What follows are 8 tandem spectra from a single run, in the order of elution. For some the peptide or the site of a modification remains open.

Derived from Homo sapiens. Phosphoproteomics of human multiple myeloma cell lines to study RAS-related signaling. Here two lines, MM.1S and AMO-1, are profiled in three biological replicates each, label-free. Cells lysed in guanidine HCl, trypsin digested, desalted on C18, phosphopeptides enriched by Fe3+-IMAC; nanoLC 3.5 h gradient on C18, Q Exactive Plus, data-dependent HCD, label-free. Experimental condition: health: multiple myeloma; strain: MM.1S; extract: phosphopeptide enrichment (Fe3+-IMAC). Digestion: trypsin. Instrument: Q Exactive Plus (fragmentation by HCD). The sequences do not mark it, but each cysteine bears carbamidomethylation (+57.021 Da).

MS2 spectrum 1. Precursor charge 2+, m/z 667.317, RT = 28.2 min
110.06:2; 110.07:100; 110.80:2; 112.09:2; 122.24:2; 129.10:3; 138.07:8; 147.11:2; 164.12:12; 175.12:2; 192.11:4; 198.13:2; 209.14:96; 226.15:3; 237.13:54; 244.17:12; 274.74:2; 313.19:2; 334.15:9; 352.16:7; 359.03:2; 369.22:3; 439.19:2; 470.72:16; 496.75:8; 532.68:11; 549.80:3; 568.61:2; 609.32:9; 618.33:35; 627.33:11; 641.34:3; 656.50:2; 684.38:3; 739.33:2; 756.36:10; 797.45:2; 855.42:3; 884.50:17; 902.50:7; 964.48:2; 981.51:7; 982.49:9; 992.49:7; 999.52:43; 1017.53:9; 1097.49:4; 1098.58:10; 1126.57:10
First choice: HVDSLSQRS(ph)PK (prob. 0.90); else HVDSLS(ph)QRSPK (prob. 0.10)
The doubt is over which residue is modified.
Mods: phosphorylation on S9
Bonds covered: 5 of 10
Protein match: Septin-9 (SEPTIN9, Q9UHD8)
Measured neutral mass: 1332.619 Da
Fragment assignments under the best match:
- 110.07: H immonium
- 112.09: R-NH3 immonium
- 129.10: y1-H2O
- 147.11: y1
- 209.14: a2
- 226.15: y2-H2O
- 237.13: b2
- 244.17: y2
- 313.19: y3-H3PO4
- 334.15: b3-H2O
- 352.16: b3
- 439.19: b4
- 496.75: b9-H3PO4(2+)
- 549.80: y10-H3PO4(2+)
- 618.33: precursor-H3PO4(2+)
- 684.38: y6-H3PO4
- 797.45: y7-H3PO4
- 884.50: y8-H3PO4
- 992.49: b9-H3PO4
- 999.52: y9-H3PO4
- 1097.49: y9
- 1098.58: y10-H3PO4

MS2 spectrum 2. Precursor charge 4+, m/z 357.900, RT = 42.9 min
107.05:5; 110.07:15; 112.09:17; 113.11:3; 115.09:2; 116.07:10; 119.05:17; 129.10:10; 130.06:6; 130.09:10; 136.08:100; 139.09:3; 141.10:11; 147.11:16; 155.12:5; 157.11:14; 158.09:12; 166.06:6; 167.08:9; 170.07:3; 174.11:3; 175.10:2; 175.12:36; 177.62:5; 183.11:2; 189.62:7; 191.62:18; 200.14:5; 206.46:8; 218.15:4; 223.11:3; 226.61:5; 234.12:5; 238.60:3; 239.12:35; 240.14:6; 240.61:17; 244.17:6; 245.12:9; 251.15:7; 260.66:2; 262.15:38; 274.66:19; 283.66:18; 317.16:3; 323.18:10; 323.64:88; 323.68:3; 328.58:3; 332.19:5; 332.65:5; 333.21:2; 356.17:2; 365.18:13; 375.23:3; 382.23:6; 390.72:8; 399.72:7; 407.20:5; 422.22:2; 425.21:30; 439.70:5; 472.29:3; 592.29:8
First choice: RRS(ph)PSPY(ph)YSR (prob. 0.65); else RRS(ph)PS(ph)PYYSR (prob. 0.30)
The doubt is over which residue is modified.
Measured neutral mass: 1427.571 Da
Fragment assignments under the best match:
- 112.09: R-NH3 immonium
- 136.08: Y immonium
- 157.11: b2(2+)
- 158.09: y1-NH3
- 175.12: y1
- 191.62: b3-H3PO4(2+)
- 240.14: b4-H3PO4(2+)
- 240.61: b3(2+)
- 245.12: y2-NH3
- 262.15: y2
- 283.66: b5-H3PO4(2+)
- 323.64: b5-H2O(2+)
- 332.19: b6-H3PO4(2+)
- 332.65: b5(2+)
- 382.23: b3-H3PO4
- 407.20: y3-H2O
- 425.21: y3

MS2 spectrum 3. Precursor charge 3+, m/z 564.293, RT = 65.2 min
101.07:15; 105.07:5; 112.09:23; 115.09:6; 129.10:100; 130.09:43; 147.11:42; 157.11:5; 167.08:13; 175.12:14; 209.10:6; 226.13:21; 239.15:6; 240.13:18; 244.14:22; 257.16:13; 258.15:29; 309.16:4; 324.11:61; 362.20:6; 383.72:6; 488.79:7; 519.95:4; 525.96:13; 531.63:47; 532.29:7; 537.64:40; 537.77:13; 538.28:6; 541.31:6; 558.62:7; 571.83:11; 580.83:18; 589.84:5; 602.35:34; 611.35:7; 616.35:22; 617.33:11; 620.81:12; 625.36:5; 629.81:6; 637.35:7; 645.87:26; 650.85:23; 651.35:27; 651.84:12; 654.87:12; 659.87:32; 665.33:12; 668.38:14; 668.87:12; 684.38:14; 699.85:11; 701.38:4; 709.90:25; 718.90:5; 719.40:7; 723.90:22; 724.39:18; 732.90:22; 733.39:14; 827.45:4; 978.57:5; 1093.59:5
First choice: RS(ph)PVSTRPLPSASQK (prob. 0.95)
Mods: phosphorylation on S2
Bonds covered: 6 of 14
Protein match: Protein LSM14 homolog A (LSM14A, Q8ND56)
Measured neutral mass: 1689.857 Da
Fragment assignments:
- 101.07: Q immonium
- 112.09: R-NH3 immonium
- 129.10: y1-H2O
- 130.09: y1-NH3
- 147.11: y1
- 226.13: b2-H3PO4
- 257.16: y2-H2O
- 258.15: y2-NH3
- 324.11: b2
- 362.20: y3
- 383.72: b7-H3PO4(2+)
- 488.79: b9-H3PO4(2+)
- 531.63: precursor-H3PO4(3+)
- 537.77: b9(2+)
- 541.31: internal PVSTR
- 558.62: precursor-NH3(3+)
- 580.83: b11-H3PO4(2+)
- 616.35: b12-H3PO4(2+)
- 617.33: y6
- 620.81: b11-H2O(2+)
- 629.81: b11(2+)
- 659.87: b13-H3PO4(2+)
- 665.33: b12(2+)
- 684.38: y13(2+)
- 699.85: b13-H2O(2+)
- 718.90: y14-H3PO4(2+)
- 719.40: y14-H3PO4(2+) M+1
- 723.90: b14-H3PO4(2+)
- 827.45: y8

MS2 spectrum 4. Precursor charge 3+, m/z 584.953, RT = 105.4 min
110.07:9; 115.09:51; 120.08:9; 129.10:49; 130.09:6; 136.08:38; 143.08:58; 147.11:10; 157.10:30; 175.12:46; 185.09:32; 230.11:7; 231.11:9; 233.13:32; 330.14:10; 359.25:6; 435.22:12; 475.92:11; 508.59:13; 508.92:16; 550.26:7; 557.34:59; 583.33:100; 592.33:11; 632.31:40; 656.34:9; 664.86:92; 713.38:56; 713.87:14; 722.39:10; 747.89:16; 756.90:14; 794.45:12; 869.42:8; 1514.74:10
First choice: AASPYSQRPAS(ph)PTAIR (prob. 0.99)
Mods: phosphorylation on S11
Bonds covered: 5 of 15
Protein match: Plakophilin-4 (PKP4, Q99569)
Measured neutral mass: 1751.837 Da
Fragment assignments:
- 115.09: a2
- 136.08: Y immonium
- 143.08: b2
- 157.10: internal SP-CO
- 175.12: y1
- 185.09: internal SP
- 230.11: b3
- 508.59: y13(3+)
- 508.92: y13(3+) M+1
- 557.34: y5
- 583.33: y11-H3PO4(2+)
- 632.31: y11(2+)
- 664.86: y12-H3PO4(2+)
- 713.38: y13-H3PO4(2+)
- 756.90: y14-H3PO4(2+)
- 794.45: y8-H3PO4

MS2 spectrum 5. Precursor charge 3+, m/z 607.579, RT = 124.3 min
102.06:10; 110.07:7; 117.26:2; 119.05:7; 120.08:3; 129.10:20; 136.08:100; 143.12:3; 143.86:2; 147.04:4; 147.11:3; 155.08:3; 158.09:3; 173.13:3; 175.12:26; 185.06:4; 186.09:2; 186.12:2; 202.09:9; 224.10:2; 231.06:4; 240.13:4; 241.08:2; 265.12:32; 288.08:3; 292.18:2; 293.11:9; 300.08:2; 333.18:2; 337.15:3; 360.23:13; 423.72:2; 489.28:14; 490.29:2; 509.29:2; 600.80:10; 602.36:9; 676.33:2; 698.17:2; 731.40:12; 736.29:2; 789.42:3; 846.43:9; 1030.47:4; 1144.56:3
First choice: YEDDGIS(ph)DDEIEGKR (prob. 0.99)
Mods: phosphorylation on S7
Bonds covered: 7 of 14
Protein match: Lysine-specific demethylase 2A (KDM2A, Q9Y2K7)
Measured neutral mass: 1819.715 Da
Fragment assignments:
- 102.06: E immonium
- 136.08: Y immonium
- 158.09: y1-NH3
- 175.12: y1
- 186.12: internal GK
- 231.06: internal DD
- 265.12: a2
- 288.08: internal DDG
- 293.11: b2
- 360.23: y3
- 423.72: y7(2+)
- 489.28: y4
- 600.80: y11-H3PO4(2+)
- 602.36: y5
- 731.40: y6
- 846.43: y7
- 1030.47: y9-H3PO4

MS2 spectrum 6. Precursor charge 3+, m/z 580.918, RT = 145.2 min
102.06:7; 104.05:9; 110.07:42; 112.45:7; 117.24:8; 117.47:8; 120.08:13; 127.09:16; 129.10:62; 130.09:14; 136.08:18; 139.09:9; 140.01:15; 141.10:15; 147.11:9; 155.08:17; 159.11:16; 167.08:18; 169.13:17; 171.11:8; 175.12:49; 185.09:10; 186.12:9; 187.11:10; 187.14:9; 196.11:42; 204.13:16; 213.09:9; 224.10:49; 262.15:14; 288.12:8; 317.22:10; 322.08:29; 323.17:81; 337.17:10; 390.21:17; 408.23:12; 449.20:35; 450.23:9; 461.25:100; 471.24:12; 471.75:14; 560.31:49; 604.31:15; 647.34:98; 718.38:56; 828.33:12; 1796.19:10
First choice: GPS(ph)PSPVGS(ph)PASVAQSR (prob. 0.95)
Mods: phosphorylation on S3 and phosphorylation on S9
Bonds covered: 9 of 16
Protein match: AT-rich interactive domain-containing protein 1A (ARID1A, O14497)
Measured neutral mass: 1739.732 Da
Fragment assignments:
- 127.09: a2
- 155.08: b2
- 159.11: internal SV-CO
- 167.08: internal PS-H2O
- 171.11: internal VA
- 175.12: y1
- 185.09: internal PS
- 187.11: internal SV
- 224.10: b3-H3PO4
- 262.15: y2
- 322.08: b3
- 390.21: y3
- 461.25: y4
- 471.24: y10-H3PO4(2+)
- 471.75: y10-H3PO4(2+) M+1
- 560.31: y5
- 604.31: b7-H3PO4
- 647.34: y6
- 718.38: y7
- 828.33: b9-H3PO4

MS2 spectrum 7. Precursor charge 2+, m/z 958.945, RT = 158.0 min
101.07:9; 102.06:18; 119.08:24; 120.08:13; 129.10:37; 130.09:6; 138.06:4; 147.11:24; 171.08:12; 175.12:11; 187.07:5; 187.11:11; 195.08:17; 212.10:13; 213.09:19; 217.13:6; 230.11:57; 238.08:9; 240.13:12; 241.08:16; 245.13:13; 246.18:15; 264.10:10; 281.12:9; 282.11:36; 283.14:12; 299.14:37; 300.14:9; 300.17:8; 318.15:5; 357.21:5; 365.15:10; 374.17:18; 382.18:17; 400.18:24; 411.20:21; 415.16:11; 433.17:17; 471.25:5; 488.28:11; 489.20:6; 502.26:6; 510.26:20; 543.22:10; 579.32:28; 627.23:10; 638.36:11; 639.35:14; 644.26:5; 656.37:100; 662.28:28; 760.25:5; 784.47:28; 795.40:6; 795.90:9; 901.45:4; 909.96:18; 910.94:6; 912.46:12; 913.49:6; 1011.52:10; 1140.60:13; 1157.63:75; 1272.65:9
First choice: TQS(ph)TFDPFEKPANQVK (prob. 0.85); else TQST(ph)FDPFEKPANQVK (prob. 0.15)
The doubt is over which residue is modified.
Mods: phosphorylation on S3
Bonds covered: 8 of 15
Protein match: Cyclin-dependent kinase 14 (CDK14, O94921)
Measured neutral mass: 1915.875 Da
Fragment assignments under the best match:
- 101.07: Q immonium
- 102.06: E immonium
- 120.08: F immonium
- 129.10: y1-H2O
- 130.09: y1-NH3
- 147.11: y1
- 212.10: b2-H2O
- 213.09: b2-NH3
- 217.13: internal PF-CO
- 230.11: b2
- 245.13: internal PF
- 246.18: y2
- 283.14: internal PAN
- 299.14: b3-H3PO4
- 357.21: y3-NH3
- 374.17: internal PFE
- 400.18: b4-H3PO4
- 411.20: internal PANQ
- 471.25: y4-NH3
- 488.28: y4
- 489.20: internal DPFE
- 502.26: internal PFEK
- 579.32: y10(2+)
- 639.35: y6-NH3
- 656.37: y6
- 662.28: b6-H3PO4
- 760.25: b6
- 784.47: y7
- 795.40: y14-H3PO4(2+)
- 795.90: y14-H3PO4(2+) M+1
- 909.96: precursor-H3PO4(2+)
- 1140.60: y10-NH3
- 1157.63: y10
- 1272.65: y11

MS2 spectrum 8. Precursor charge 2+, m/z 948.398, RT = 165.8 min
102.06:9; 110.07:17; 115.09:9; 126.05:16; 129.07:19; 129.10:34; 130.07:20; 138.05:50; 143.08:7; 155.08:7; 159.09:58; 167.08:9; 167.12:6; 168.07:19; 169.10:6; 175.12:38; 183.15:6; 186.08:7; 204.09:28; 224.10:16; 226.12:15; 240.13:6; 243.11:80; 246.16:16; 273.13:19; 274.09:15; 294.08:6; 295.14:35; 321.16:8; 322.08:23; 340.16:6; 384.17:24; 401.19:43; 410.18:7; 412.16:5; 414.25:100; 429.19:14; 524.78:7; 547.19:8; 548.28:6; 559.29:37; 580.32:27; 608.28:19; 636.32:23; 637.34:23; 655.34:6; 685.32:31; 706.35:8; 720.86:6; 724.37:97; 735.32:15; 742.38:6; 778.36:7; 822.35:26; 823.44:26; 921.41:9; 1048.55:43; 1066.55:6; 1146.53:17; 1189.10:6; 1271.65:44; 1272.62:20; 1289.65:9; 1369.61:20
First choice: AGNWPGS(ph)PQVSGPS(ph)PAAR (prob. 0.99)
Mods: phosphorylation on S7 and phosphorylation on S14
Bonds covered: 10 of 17
Protein match: Mediator of RNA polymerase II transcription subunit 14 (MED14, O60244)
Measured neutral mass: 1894.781 Da
Fragment assignments:
- 115.09: internal AA-CO
- 129.07: b2
- 143.08: internal AA
- 155.08: internal PG
- 159.09: W immonium
- 169.10: internal PA
- 175.12: y1
- 226.12: internal PQ
- 240.13: internal PAA
- 243.11: b3
- 246.16: y2
- 322.08: internal PGS(ph)
- 401.19: a4
- 412.16: b4-NH3
- 414.25: y4
- 429.19: b4
- 524.78: y11-H3PO4(2+)
- 547.19: internal PGS(ph)PQ
- 580.32: y6-H3PO4
- 608.28: y12-H3PO4(2+)
- 637.34: y7-H3PO4
- 685.32: y14-H3PO4(2+)
- 724.37: y8-H3PO4
- 735.32: y7
- 778.36: y15-H3PO4(2+)
- 822.35: y8
- 823.44: y9-H3PO4
- 921.41: y9
- 1048.55: y11-H3PO4
- 1146.53: y11